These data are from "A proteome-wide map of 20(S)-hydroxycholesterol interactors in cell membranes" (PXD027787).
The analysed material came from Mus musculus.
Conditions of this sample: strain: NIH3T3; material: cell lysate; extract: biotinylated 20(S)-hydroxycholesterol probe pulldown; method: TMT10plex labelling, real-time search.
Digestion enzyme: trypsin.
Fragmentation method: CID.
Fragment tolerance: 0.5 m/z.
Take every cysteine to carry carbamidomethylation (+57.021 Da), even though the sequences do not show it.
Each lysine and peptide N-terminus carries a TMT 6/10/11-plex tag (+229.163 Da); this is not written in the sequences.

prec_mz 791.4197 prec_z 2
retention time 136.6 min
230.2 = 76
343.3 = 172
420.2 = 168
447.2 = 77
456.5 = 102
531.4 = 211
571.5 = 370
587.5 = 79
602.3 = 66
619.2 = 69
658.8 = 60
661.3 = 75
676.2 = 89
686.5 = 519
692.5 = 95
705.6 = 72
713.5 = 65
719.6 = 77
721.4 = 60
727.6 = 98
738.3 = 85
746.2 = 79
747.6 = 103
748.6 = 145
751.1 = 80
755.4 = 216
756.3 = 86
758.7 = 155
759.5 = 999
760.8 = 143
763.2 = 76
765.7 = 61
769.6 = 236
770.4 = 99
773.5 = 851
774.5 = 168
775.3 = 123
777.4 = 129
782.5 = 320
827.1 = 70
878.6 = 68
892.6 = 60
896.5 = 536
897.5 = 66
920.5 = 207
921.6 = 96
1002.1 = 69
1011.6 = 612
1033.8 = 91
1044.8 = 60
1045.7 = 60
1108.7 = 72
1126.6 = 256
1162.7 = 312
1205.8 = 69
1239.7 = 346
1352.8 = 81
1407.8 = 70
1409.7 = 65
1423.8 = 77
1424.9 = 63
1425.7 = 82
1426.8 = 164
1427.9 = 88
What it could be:
1) ILDDSFIEGTSR [confident, 99%]
Chemical formula: C66[13C]4H113N16[15N]O24
Matched intensity: 57%
Cleavages seen: 9 of 11
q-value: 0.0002
Protein match: Palmitoyltransferase ZDHHC6 (Zdhhc6, Q9CPV7)
Protein positions: 372-383
Species: Mus musculus
Peak assignments:
m/z 773.5: b_5
m/z 1011.6: y_9
m/z 896.5: y_8
m/z 686.5: b_4
m/z 571.5: b_3
m/z 1239.7: y_11
m/z 782.5: precursor-H2O^2+
m/z 1162.7: b_8
m/z 1126.6: y_10
m/z 755.4: b_5-H2O
m/z 531.4: y_5-H2O
m/z 920.5: b_6
m/z 343.3: b_1
m/z 774.5: b_5 iso1
m/z 420.2: y_4
m/z 456.5: b_2
m/z 921.6: b_6 iso1
m/z 1033.8: b_7
m/z 756.3: b_5-H2O iso1
m/z 1108.7: y_10-H2O
m/z 1407.8: b_11
m/z 878.6: y_8-H2O
m/z 897.5: y_8 iso1
m/z 892.6: a_6